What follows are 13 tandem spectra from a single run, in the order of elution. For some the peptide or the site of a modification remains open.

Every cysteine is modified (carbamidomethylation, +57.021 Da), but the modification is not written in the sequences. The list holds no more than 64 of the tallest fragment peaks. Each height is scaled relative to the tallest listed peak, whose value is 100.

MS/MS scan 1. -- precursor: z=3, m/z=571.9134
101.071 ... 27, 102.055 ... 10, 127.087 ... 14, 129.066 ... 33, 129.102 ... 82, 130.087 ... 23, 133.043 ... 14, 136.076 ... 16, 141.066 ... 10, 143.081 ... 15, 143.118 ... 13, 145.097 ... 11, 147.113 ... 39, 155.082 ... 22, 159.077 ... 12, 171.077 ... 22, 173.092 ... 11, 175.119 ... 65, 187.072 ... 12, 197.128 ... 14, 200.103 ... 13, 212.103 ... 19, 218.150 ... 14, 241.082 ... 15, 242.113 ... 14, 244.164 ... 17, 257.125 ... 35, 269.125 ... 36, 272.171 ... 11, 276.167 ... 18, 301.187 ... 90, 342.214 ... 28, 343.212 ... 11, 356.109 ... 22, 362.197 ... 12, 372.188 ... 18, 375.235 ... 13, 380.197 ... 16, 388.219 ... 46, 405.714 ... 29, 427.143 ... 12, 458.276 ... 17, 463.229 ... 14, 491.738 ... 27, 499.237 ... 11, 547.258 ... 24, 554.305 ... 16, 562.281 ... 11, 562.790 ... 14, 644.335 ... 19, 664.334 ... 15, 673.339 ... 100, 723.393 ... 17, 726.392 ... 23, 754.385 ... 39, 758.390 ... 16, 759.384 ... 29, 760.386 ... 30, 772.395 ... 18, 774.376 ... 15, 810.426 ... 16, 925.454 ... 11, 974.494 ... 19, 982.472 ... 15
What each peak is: 175.119 y1 +R | 276.167 y2 +T | 375.235 y3 +V | 723.393 y7 | 362.197 y7^2 | 810.426 y8 +S | 405.714 y8^2 | 925.454 y9 +D | 463.229 y9^2 | 982.472 y10 +G | 491.738 y10^2 | 547.258 y11-NH3^2 | 241.082 b2-NH3 | 356.109 b3-NH3 | 427.143 b4-NH3 | 101.071 a1 | 212.103 int GGP | 102.055 imm E | 133.043 imm C(cam)
Match: QEDACQGDSGGPHVTR (90%)
Precursor error: +0.6 ppm
Source protein: Coagulation factor X (F10, P00742)
Location: 411-426
Stretches of unproven order: Q1-Q6, G10-H13

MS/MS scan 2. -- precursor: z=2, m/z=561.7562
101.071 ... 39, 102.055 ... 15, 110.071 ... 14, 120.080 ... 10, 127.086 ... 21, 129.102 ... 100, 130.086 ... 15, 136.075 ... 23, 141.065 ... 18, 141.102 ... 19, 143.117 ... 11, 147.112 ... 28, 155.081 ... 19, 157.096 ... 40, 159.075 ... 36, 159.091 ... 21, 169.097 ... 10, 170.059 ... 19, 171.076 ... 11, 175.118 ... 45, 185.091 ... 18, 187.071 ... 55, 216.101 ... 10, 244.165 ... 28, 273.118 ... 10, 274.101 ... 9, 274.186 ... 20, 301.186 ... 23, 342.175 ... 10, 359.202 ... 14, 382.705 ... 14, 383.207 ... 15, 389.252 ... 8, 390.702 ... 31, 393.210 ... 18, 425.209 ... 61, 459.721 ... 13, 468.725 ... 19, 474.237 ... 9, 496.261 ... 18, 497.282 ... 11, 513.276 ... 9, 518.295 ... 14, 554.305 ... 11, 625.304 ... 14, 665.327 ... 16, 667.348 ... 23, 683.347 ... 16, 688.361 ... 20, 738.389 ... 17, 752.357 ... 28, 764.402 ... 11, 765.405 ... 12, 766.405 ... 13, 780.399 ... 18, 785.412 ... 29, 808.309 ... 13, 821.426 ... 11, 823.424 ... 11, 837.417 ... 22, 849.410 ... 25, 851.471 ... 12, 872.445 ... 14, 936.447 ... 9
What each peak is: 175.118 y1 +R | 389.252 y3 +TL | 518.295 y4 +E | 665.327 y5 +M[+15.9949] | 752.357 y6 +S | 849.410 y7 +P | 425.209 y7^2 | 936.447 y8 +S | 468.725 y8^2 | 187.071 b2 +GE | 274.101 b3 +S | 688.361 y6-CH4SO | 785.412 y7-CH4SO | 393.210 y7-CH4SO^2 | 872.445 y8-CH4SO | 459.721 y8-H2O^2 | 159.075 a2 | 102.055 imm E
Match: GESPSM[+15.9949]ETLR (99%)
Precursor error: -4.0 ppm
Source protein: Collagen alpha-1(XXII) chain (COL22A1, Q8NFW1)
Location: 1456-1465
Stretches of unproven order: G1-E2, T8-L9

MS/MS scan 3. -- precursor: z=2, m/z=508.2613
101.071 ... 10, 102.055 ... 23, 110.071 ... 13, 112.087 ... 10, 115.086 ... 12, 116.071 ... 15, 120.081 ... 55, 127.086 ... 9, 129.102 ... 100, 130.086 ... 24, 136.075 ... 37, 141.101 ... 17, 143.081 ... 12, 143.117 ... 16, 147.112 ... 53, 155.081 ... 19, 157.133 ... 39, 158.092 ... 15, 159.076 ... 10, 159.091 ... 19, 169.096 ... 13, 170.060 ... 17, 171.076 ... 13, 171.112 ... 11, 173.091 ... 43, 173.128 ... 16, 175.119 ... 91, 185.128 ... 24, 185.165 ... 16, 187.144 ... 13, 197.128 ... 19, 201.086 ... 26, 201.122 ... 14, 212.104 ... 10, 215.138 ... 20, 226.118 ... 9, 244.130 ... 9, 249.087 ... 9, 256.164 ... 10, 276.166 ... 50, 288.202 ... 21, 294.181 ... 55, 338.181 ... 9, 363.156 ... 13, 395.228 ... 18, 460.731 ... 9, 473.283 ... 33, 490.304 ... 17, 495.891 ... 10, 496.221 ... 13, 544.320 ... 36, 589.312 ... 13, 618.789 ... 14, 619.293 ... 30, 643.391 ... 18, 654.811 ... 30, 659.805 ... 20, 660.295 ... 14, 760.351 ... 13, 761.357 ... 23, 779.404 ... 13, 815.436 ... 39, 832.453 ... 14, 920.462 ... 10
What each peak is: 175.119 y1 +R | 473.283 y4 +ALN | 544.320 y5 +A | 643.391 y6 +V | 815.436 y8 +GD | 201.086 b2 +AE | 158.092 y1-NH3 | 173.091 a2 | 256.164 int AAL | 102.055 imm E | 112.087 imm R-NH3
Match: AEGDVAALNR (85%)
Precursor error: -1.4 ppm
Source protein: Tropomyosin alpha-4 chain (TPM4, P67936)
Location: 45-54
Stretches of unproven order: A1-E2, G3-D4, A7-N9

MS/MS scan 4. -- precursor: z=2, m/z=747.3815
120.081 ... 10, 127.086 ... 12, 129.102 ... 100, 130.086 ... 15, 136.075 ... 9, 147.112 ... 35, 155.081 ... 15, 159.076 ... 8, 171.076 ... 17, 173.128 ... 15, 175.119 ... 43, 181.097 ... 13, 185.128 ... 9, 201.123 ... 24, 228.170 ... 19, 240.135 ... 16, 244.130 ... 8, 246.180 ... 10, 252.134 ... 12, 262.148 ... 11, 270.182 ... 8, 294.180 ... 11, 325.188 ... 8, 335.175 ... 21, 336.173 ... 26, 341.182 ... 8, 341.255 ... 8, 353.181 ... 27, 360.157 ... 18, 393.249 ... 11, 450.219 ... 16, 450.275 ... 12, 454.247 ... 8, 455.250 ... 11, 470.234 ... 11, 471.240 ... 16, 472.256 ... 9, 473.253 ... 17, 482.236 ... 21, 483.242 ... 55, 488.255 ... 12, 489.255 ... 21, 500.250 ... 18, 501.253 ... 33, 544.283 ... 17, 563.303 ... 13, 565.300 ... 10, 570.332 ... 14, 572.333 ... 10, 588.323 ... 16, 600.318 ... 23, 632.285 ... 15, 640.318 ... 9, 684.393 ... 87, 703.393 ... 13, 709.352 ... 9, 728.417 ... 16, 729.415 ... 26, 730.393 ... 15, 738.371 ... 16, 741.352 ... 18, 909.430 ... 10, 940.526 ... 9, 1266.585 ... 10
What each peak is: 147.112 y1 +K | 294.180 y2 +F | 393.249 y3 +V | 450.275 y4 +G | 909.430 y8 | 1266.585 y11 +IED | 228.170 b2 +VK | 341.255 b3 +I | 129.102 y1-H2O | 130.086 y1-NH3 | 738.371 prec-H2O^2 | 120.081 imm F
Match: VKIEDSEENGVFK (90%)
Precursor error: +5.0 ppm
Source protein: Integrin-binding sialoprotein (IBSP, P21815)
Location: 26-38
Stretches of unproven order: V1-K2, E4-D5, S6-N9

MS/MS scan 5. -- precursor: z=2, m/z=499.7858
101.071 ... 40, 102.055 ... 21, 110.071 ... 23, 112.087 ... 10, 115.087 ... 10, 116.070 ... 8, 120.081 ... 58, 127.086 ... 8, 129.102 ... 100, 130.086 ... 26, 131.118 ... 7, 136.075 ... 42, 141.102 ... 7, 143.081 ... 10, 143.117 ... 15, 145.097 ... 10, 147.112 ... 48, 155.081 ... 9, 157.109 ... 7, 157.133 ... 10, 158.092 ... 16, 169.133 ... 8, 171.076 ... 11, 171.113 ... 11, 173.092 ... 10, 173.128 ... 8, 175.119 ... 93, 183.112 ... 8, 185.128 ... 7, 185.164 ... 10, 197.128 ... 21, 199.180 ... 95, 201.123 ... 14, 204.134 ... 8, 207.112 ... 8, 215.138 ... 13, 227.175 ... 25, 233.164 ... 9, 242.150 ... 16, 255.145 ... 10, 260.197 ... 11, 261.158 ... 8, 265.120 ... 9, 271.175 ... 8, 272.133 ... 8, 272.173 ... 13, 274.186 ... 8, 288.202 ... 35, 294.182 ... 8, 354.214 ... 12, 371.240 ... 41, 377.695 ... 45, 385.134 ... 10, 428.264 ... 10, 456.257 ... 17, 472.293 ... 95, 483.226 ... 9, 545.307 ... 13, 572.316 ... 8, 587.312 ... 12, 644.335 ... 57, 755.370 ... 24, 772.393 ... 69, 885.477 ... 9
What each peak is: 175.119 y1 +R | 274.186 y2 +V | 371.240 y3 +P | 587.312 y5 +DT | 644.335 y6 +G | 772.393 y7 +Q | 885.477 y8 +L | 227.175 b2 +LL | 157.109 y1-H2O | 158.092 y1-NH3 | 354.214 y3-NH3 | 755.370 y7-NH3 | 377.695 y7-H2O^2 | 199.180 a2 | 169.133 int PV-CO | 197.128 int PV | 242.150 int LQ | 101.071 imm Q | 112.087 imm R-NH3
Match: LLQGDTPVR (99%)
Precursor error: +1.4 ppm
Source protein: Periostin (POSTN, Q15063)
Location: 807-815
Stretches of unproven order: D5-T6

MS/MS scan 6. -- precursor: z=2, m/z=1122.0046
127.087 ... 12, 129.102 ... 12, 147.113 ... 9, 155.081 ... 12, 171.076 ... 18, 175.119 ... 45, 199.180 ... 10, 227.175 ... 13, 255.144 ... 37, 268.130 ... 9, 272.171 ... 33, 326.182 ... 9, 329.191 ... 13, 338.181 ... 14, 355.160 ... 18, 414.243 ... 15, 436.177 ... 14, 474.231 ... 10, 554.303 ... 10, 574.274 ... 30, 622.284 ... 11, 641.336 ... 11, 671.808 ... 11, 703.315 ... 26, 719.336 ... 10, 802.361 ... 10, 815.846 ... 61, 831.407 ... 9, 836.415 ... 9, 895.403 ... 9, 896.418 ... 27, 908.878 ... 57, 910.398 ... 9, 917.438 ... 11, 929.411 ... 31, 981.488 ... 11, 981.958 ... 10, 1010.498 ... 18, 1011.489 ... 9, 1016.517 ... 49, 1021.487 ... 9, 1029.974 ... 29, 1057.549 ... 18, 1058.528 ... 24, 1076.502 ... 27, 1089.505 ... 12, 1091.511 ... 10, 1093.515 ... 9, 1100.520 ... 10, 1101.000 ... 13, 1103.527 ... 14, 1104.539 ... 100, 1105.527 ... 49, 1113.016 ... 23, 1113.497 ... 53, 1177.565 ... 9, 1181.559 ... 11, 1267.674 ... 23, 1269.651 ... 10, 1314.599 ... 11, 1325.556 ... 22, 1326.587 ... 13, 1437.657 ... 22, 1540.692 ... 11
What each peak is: 175.119 y1 +R | 272.171 y2 +P | 414.243 y4 +AA | 574.274 y5 +C | 703.315 y6 +E | 929.411 y8 +PE | 671.808 y11^2 +PCR | 815.846 y14^2 +GCA | 908.878 y16^2 +GE | 227.175 b2 +LL | 1314.599 b12 | 1540.692 b14 +PE | 255.144 y2-NH3 | 326.182 y3-NH3 | 1325.556 y11-NH3 | 199.180 a2 | 1113.497 prec-NH3^2
Match: LLAEGEGCAPCRPEECAAPR (99%)
Precursor error: +0.8 ppm
Source protein: Kazal-type serine protease inhibitor domain-containing protein 1 (KAZALD1, Q96I82)
Location: 46-65
Stretches of unproven order: A3-E4, G5-E6, G7-A9, P10-R12, P13-E14

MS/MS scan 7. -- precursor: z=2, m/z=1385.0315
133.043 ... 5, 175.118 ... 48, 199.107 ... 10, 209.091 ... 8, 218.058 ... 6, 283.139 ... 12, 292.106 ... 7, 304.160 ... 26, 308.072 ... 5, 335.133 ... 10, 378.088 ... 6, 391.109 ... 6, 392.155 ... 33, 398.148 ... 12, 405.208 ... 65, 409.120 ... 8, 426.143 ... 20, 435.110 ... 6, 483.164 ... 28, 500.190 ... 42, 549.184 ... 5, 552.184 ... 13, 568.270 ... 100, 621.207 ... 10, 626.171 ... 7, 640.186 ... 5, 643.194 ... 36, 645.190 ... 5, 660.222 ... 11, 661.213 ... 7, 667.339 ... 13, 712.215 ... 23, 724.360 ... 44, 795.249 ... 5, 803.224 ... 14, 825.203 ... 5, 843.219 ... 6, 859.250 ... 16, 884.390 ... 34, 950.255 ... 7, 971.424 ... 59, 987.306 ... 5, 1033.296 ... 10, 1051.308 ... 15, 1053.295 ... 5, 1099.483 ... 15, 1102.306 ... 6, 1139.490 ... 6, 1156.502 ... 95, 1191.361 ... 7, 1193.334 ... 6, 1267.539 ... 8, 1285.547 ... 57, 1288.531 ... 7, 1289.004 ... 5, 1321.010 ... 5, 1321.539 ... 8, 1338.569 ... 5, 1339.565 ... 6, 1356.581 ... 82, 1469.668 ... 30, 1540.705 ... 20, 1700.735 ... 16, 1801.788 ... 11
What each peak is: 175.118 y1 +R | 304.160 y2 +E | 405.208 y3 +T | 568.270 y4 +Y | 667.339 y5 +V | 724.360 y6 +G | 884.390 y7 +C | 971.424 y8 +S | 1099.483 y9 +Q | 1156.502 y10 +G | 1285.547 y11 +E | 1356.581 y12 +A | 1469.668 y13 +L | 1540.705 y14 +A | 1700.735 y15 +C | 1801.788 y16 +T | 661.213 b6 | 1267.539 y11-H2O | 1338.569 y12-H2O | 1339.565 y12-NH3 | 209.091 b2-H2O | 426.143 b4-H2O | 483.164 b5-H2O | 643.194 b6-H2O | 803.224 b7-H2O | 950.255 b8-H2O | 1051.308 b9-H2O | 199.107 a2 | 218.058 int GC | 308.072 int CM[+15.9949] | 378.088 int CGC | 391.109 int CM[+15.9949]T-H2O | 409.120 int CM[+15.9949]T | 435.110 int GCGC | 133.043 imm C(cam)
Match: EPGCGCCM[+15.9949]TCALAEGQSCGVYTER (99%)
Precursor error: +2.1 ppm
Source protein: Insulin-like growth factor-binding protein 5 (IGFBP5, P24593)
Location: 50-73
Stretches of unproven order: E1-C6, C7-M8

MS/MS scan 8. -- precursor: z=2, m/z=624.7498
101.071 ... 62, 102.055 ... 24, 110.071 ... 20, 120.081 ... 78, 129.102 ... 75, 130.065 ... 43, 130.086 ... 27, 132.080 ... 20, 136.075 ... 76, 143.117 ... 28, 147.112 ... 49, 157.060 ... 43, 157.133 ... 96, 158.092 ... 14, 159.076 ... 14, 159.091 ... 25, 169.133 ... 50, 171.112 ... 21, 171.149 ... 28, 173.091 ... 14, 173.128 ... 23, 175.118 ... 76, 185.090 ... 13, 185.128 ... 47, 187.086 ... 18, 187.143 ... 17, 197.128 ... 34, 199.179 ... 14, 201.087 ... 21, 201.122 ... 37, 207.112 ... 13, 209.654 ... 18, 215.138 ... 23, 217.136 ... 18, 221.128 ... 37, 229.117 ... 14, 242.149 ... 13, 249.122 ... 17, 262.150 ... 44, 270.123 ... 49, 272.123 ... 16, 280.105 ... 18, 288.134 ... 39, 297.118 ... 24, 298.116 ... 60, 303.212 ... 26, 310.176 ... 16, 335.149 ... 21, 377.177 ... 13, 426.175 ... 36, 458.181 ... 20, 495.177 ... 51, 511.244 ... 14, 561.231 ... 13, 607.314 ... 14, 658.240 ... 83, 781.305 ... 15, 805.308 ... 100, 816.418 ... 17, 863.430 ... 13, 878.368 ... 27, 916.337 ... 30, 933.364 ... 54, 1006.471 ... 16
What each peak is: 175.118 y1 +R | 335.149 y2 +C | 495.177 y3 +C | 658.240 y4 +Y | 805.308 y5 +F | 933.364 y6 +Q | 158.092 y1-NH3 | 916.337 y6-NH3 | 298.116 b2-H2O | 426.175 b3-H2O | 102.055 a1 | 288.134 a2 | 101.071 imm Q | 120.081 imm F | 136.075 imm Y | 159.091 imm W
Match: EWQFYCCR (98%)
Precursor error: -0.1 ppm
Source protein: Dermatopontin (DPT, Q07507)
Location: 127-134
Stretches of unproven order: E1-W2

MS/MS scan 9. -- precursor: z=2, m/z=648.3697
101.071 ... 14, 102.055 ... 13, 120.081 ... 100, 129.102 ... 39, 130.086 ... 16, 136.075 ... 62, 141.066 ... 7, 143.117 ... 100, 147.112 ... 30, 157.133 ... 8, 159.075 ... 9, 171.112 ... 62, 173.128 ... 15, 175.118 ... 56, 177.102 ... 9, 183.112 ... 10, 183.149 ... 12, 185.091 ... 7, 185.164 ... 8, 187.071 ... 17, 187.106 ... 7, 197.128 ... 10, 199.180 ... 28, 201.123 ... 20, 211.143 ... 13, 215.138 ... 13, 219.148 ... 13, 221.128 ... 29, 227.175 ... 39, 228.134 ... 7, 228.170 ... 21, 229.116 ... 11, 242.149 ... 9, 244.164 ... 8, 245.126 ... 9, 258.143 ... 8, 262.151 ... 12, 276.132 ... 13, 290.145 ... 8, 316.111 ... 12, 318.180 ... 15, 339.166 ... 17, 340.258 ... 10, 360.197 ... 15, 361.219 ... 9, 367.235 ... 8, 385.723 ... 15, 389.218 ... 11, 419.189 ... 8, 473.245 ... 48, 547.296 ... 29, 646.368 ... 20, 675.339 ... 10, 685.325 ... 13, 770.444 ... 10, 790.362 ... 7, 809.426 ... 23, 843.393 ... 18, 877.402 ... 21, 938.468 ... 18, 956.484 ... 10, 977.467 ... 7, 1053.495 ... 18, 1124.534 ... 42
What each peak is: 175.118 y1 +R | 473.245 y4 +PSN | 685.325 y6 +PD | 843.393 y8 +SA | 956.484 y9 +I | 227.175 b2 +LL | 340.258 b3 +I | 938.468 y9-H2O | 199.180 a2
Match: LLIISAPDPSNR (85%)
Precursor error: +0.3 ppm
Source protein: Sushi repeat-containing protein SRPX2 (SRPX2, O60687)
Location: 344-355
Stretches of unproven order: S5-A6, P7-D8, P9-N11

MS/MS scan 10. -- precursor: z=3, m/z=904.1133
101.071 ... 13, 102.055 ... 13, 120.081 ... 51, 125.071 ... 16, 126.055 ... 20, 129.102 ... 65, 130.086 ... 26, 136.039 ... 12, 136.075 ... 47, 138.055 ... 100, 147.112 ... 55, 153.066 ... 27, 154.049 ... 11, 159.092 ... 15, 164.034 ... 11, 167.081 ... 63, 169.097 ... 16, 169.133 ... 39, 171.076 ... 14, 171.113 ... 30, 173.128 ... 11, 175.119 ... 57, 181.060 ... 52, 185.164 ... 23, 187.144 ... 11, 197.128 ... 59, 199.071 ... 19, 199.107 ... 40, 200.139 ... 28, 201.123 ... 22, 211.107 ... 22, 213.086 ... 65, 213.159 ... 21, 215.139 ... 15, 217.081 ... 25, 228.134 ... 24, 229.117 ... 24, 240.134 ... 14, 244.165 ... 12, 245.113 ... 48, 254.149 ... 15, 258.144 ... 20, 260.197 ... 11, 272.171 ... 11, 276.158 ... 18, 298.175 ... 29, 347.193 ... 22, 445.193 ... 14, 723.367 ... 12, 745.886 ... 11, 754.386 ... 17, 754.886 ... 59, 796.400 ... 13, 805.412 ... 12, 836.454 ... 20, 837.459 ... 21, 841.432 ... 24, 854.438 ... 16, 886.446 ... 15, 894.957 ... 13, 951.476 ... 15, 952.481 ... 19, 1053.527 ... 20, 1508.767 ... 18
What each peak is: none
Match: unassigned

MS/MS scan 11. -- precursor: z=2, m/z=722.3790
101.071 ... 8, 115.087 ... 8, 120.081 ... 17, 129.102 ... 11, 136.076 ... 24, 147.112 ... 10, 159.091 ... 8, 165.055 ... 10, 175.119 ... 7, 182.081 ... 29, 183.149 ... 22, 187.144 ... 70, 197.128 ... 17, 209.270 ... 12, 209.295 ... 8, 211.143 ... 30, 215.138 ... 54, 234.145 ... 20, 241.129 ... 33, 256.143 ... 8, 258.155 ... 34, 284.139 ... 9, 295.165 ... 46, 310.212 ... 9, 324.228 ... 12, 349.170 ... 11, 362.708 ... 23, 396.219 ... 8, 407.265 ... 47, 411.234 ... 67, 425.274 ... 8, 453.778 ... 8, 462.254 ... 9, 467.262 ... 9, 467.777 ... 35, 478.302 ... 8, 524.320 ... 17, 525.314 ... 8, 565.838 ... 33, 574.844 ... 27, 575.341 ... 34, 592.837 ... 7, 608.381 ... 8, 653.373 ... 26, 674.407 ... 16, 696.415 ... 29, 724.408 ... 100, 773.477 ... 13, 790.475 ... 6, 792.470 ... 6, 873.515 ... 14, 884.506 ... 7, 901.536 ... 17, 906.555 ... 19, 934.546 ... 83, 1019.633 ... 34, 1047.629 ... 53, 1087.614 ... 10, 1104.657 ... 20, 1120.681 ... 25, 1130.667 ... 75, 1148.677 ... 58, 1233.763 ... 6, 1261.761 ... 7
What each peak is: 147.112 y1 +K | 234.145 y2 +S | 349.170 y3 +D | 462.254 y4 +L | 575.341 y5 +L | 674.407 y6 +V | 773.477 y7 +V | 901.536 y8 +Q | 1087.614 y9 +W | 592.837 y10^2 +P | 129.102 y1-H2O | 884.506 y8-NH3 | 101.071 imm Q | 159.091 imm W
Match: GDSPWQVVLLDSK (90%)
Precursor error: +2.0 ppm
Source protein: Vitamin K-dependent protein C (PROC, P04070)
Location: 221-233
Stretches of unproven order: G1-S3

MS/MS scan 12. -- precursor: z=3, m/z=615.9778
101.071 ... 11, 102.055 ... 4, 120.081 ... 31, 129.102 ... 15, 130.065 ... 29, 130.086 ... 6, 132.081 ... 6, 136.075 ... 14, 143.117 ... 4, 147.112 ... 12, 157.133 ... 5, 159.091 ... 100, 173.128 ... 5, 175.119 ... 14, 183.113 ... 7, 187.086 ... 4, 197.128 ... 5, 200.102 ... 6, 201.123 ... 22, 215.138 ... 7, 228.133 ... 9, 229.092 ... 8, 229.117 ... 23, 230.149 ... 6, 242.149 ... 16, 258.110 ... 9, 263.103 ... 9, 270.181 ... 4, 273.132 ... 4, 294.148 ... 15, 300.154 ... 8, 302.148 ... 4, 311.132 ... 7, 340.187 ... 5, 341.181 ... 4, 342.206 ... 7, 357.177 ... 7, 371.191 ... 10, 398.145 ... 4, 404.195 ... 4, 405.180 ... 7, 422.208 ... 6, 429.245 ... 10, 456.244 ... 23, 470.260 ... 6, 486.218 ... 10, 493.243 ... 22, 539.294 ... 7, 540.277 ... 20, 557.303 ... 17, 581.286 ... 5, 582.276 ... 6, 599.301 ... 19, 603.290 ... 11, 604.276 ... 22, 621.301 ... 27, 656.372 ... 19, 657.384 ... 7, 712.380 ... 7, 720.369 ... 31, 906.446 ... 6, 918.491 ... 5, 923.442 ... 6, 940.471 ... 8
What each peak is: 147.112 y1 +K | 294.148 y2 +M[+15.9949] | 422.208 y3 +Q | 493.243 y4 +A | 621.301 y5 +Q | 720.369 y6 +V | 906.446 y7 +W | 229.117 b2 +LD | 470.260 b4 +LQ | 599.301 b5 +E | 712.380 b6 +I | 940.471 b8 +NN | 129.102 y1-H2O | 130.086 y1-NH3 | 230.149 y2-CH4SO | 404.195 y3-H2O | 405.180 y3-NH3 | 429.245 y4-CH4SO | 557.303 y5-CH4SO | 604.276 y5-NH3 | 656.372 y6-CH4SO | 581.286 b5-H2O | 582.276 b5-NH3 | 923.442 b8-NH3 | 201.123 a2 | 200.102 int QA | 228.133 int IN | 229.092 int NN | 242.149 int LQ | 258.110 int QE | 357.177 int DLQ | 371.191 int LQE | 486.218 int DLQE | 101.071 imm Q | 102.055 imm E | 159.091 imm W
Match: LDLQEINNWVQAQM[+15.9949]K (99%)
Precursor error: +1.3 ppm
Source protein: Pigment epithelium-derived factor (SERPINF1, P36955)
Location: 175-189
Stretches of unproven order: L1-D2, L3-Q4

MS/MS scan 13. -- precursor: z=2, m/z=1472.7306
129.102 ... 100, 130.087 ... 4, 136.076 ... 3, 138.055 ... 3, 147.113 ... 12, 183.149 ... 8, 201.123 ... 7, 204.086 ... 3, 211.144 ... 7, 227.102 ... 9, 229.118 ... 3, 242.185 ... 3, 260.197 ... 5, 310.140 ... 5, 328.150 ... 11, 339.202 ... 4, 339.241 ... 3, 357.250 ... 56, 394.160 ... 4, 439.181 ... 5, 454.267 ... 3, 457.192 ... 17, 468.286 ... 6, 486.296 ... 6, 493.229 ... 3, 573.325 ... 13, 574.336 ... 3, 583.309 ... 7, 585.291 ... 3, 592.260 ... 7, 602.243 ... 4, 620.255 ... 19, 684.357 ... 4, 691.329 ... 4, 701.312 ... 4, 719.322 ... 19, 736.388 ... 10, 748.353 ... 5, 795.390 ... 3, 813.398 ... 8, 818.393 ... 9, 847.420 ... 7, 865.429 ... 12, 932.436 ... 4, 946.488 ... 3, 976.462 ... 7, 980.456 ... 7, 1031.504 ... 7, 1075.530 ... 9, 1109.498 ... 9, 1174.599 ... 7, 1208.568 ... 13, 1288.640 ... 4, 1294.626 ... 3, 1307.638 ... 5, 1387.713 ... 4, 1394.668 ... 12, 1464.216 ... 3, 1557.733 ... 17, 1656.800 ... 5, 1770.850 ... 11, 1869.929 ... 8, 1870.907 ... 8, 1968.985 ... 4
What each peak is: 147.113 y1 +K | 260.197 y2 +L | 357.250 y3 +P | 486.296 y4 +E | 573.325 y5 +S | 736.388 y6 +Y | 865.429 y7 +E | 980.456 y8 +D | 1109.498 y9 +E | 1208.568 y10 +V | 1307.638 y11 +V | 1394.668 y12 +S | 1557.733 y13 +Y | 1656.800 y14 +V | 1770.850 y15 +N | 1968.985 y17 +VV | 229.118 b2 +DL | 454.267 b4 +KP | 583.309 b5 +E | 684.357 b6 +T | 813.398 b7 +E | 976.462 b8 +Y | 1075.530 b9 +V | 1174.599 b10 +V | 1288.640 b11 +N | 1387.713 b12 +V | 129.102 y1-H2O | 130.087 y1-NH3 | 242.185 y2-H2O | 339.241 y3-H2O | 468.286 y4-H2O | 847.420 y7-H2O | 339.202 b3-H2O | 795.390 b7-H2O | 1031.504 b18-H2O^2 | 201.123 a2 | 1464.216 prec-NH3^2 | 183.149 int PL-CO | 211.144 int PL | 227.102 int PE | 310.140 int PET-H2O | 328.150 int PET | 394.160 int TEY | 457.192 int PETE | 493.229 int TEYV | 620.255 int PETEY | 719.322 int PETEYV | 136.076 imm Y
Match: DLKPETEYVVNVYSVVEDEYSEPLK (90%)
Precursor error: +6.4 ppm
Source protein: Collagen alpha-1(XII) chain (COL12A1, Q99715)
Location: 1443-1467
Stretches of unproven order: D1-L2, K3-P4

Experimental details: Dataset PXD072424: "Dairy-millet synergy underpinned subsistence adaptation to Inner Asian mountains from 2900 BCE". The analysed material came from Homo sapiens. Sample conditions: material: dental calculus; extract: EDTA demineralization, FASP tryptic digest. The sample was digested using trypsin. Measured on Q Exactive HF.